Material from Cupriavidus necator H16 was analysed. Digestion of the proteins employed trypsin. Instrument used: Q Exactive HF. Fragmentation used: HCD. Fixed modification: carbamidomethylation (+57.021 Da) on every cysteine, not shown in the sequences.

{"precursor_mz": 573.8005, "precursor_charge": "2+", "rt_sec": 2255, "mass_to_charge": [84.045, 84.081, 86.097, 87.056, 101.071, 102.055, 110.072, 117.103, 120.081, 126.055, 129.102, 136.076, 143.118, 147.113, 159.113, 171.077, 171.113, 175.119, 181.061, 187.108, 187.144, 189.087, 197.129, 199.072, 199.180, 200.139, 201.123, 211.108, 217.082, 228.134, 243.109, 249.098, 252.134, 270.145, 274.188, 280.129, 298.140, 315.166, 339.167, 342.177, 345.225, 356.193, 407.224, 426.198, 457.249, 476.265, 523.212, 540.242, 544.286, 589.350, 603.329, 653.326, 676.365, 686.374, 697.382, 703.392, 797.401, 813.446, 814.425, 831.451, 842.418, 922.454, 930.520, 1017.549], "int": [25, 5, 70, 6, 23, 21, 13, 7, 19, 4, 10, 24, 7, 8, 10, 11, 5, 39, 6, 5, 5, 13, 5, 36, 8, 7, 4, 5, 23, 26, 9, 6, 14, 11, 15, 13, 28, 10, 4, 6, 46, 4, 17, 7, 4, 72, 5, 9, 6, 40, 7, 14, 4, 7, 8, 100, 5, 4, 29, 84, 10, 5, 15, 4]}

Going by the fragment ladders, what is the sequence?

Taking the precursor at m/z 573.8005 with its charge of 2+, we get a neutral mass of 1145.586 Da.

From a start of water plus a proton (19.018), the y ions read from the C-terminal end:
y1 175.119: +156.101 = R
y2 274.188: +99.069 = V
y3 345.225: +71.037 = A
y4 476.265: +131.040 = M
y5 589.350: +113.085 = L/I
y6 703.392: +114.042 = N
y7 831.451: +128.059 = Q
y8 930.520: +99.069 = V
y9 1017.549: +87.029 = S
The gap from the last y ion to the whole peptide (MH+) is 129.04, which corresponds to E

The sequence assigned to this spectrum is ESVQNLMAVR, and its computed mass is 1145.586 Da. Note that the steps do not separate L from I.

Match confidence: near certain
Matched peaks: {"175.119": "y1", "274.188": "y2", "345.225": "y3", "476.265": "y4", "589.350": "y5", "703.392": "y6", "831.451": "y7", "930.520": "y8", "1017.549": "y9", "217.082": "b2", "814.425": "y7-NH3", "457.249": "y8-NH3++", "199.072": "b2-H2O", "298.140": "b3-H2O", "426.198": "b4-H2O", "540.242": "b5-H2O", "653.326": "b6-H2O", "102.055": "a1", "189.087": "a2", "143.118": "internal-AV-CO", "159.113": "internal-SV-CO", "171.113": "internal-AV", "187.108": "internal-SV", "200.139": "internal-VQ-CO", "228.134": "internal-VQ", "243.109": "internal-QN", "315.166": "internal-SVQ", "342.177": "internal-VQN", "356.193": "internal-QNL", "84.045": "Imm-E-H2O", "86.097": "Imm-L/I", "87.056": "Imm-N", "101.071": "Imm-Q"}